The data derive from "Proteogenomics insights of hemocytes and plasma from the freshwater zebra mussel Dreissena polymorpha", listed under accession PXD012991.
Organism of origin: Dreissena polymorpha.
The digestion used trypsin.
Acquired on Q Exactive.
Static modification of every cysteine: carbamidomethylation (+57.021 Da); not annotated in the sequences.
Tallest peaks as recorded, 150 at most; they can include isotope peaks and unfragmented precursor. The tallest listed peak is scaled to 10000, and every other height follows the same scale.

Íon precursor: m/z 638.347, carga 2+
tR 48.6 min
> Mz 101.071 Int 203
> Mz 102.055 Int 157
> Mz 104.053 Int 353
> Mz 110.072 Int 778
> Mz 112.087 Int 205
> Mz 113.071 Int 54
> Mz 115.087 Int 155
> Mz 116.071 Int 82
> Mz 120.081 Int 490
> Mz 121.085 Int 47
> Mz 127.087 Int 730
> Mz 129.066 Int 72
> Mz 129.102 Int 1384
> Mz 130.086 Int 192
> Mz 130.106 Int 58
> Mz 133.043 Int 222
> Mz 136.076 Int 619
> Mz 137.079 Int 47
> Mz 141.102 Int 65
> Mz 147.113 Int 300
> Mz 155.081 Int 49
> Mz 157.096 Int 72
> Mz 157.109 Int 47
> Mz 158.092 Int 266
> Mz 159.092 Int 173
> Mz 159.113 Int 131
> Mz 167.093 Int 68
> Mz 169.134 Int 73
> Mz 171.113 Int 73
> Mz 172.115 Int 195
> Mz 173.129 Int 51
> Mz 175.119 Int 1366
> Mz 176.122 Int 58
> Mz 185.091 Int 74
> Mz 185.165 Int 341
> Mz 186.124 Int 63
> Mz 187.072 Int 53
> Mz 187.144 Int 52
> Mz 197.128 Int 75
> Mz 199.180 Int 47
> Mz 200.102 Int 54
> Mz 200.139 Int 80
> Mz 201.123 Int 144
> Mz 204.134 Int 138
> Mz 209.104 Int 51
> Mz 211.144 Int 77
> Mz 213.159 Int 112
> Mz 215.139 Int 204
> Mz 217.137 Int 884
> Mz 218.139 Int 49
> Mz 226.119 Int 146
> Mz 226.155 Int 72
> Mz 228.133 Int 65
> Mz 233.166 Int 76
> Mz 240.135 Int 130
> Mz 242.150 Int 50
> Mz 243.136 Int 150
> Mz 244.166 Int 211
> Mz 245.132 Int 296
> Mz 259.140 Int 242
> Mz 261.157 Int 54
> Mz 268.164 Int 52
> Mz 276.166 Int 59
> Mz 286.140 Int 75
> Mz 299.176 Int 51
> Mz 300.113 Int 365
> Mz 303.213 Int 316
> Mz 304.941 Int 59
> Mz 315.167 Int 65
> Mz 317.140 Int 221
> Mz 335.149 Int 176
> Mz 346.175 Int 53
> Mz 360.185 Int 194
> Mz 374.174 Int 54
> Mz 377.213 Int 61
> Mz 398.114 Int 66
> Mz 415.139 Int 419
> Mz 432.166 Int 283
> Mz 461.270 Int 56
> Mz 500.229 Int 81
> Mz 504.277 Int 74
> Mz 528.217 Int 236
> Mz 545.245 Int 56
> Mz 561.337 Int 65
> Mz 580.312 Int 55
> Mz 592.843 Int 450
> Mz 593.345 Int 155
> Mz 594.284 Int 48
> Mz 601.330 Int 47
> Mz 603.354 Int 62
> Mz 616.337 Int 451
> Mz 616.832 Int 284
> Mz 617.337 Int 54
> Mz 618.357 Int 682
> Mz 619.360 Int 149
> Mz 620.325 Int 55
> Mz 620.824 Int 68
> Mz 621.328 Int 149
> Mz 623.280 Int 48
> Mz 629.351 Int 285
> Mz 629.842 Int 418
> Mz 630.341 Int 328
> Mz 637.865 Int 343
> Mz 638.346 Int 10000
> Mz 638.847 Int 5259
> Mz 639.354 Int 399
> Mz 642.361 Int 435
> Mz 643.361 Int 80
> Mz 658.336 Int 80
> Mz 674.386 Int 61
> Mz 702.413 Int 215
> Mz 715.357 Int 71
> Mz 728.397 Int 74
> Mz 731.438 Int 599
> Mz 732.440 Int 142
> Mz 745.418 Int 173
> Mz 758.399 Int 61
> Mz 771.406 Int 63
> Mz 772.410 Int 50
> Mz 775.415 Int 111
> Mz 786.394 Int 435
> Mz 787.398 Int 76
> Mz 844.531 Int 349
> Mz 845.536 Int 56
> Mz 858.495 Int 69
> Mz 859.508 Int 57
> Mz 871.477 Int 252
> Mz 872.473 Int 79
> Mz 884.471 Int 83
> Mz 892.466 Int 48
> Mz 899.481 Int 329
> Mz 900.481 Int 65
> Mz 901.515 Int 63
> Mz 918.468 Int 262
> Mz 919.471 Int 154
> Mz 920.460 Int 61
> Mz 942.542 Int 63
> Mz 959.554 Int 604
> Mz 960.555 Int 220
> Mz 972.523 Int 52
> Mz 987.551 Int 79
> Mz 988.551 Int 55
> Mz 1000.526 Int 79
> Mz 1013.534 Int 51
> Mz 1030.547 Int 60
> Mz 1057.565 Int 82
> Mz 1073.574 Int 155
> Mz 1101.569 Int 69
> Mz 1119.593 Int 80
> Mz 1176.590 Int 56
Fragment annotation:
112.087 imm(R-NH3)
133.043 a1
157.109 y1-H2O
158.092 y1-NH3
175.119 y1
176.122 y1 iso1
242.150 internal IGA
259.140 y2-NH3
276.166 y2
300.113 b2-NH3
317.140 b2
360.185 y3-NH3
377.213 y3
415.139 b3-NH3
432.166 b3
545.245 b4
561.337 y5
601.330 y6-NH3
618.357 y6
619.360 y6 iso1
630.341 a5
638.346 p^2
638.847 p^2 iso1
639.354 p^2 iso2
658.336 b5
715.357 b6
731.438 y7
732.440 y7 iso1
758.399 a7
786.394 b7
787.398 b7 iso1
844.531 y8
845.536 y8 iso1
871.477 a8
899.481 b8
900.481 b8 iso1
959.554 y9
960.555 y9 iso1
1000.526 b9
1073.574 a10
1101.569 b10
Leading candidate: CRDIIGALTTR, 0.99
Chemical formula: C52H94N18O17S; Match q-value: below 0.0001; Source protein: Uncharacterized protein (DPMN_037633, A0A9D4MFQ2); Position in protein: 92-102; Organism: Dreissena polymorpha; Observed mass: 1274.679 Da; Residues the ladder does not order: C1-R2